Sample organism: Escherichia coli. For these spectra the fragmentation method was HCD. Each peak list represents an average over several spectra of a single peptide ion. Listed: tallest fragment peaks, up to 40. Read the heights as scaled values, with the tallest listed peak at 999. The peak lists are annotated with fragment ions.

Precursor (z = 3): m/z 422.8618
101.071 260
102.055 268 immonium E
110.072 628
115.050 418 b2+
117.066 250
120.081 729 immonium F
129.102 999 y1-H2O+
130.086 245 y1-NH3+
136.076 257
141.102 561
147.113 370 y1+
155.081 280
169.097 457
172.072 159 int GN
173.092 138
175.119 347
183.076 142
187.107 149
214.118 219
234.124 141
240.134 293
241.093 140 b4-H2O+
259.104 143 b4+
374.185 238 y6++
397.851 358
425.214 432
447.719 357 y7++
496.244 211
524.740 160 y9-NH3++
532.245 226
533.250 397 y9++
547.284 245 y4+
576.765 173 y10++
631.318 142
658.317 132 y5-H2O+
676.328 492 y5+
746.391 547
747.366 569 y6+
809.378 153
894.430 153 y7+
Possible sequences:
1. GGSGNFAEDREK (0.99)
Intensity explained: 51%; Protein: Uncharacterized protein YciG (yciG, P21361); Position in protein: 6-17; Taxon: Escherichia coli